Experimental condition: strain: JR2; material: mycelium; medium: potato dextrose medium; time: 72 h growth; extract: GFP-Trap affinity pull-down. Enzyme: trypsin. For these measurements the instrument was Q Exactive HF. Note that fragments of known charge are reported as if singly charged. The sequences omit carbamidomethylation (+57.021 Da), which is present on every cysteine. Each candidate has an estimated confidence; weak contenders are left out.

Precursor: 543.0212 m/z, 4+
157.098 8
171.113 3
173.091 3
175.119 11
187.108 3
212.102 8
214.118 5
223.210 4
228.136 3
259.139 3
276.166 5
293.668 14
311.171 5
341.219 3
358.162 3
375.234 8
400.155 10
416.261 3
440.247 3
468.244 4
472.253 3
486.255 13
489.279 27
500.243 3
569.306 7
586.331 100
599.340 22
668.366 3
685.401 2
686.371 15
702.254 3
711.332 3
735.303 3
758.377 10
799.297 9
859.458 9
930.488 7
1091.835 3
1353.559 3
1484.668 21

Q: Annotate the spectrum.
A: 175.12 [y1]; 276.17 [y2]; 375.23 [y3]; 489.28 [y4]; 586.33 [y5]; 293.67 [y5^2]; 685.40 [y6]; 486.26 [b4]; 599.34 [b5]; 686.37 [b6]; 1484.67 [b13]; 259.14 [y2-NH3]; 472.25 [y4-NH3]; 569.31 [y5-NH3]; 468.24 [b4-H2O]; 668.37 [b6-H2O]; 212.10 [int. PN]; 214.12 [int. NV]; 311.17 [int. VPN]; 358.16 [int. LED]

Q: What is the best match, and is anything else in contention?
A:
* KLEDLSPSTHNM[+15.9949]DVPNVTR (confidence 98%)

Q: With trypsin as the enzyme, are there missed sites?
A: n = 1; after K1.

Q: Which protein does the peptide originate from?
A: Eukaryotic translation initiation factor 5A (BJF96_g2494, A0A2J8CAU8), residues 72 to 90.

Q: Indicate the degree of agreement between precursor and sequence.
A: We calculate m/z 543.0206, so the error is +1.2 ppm.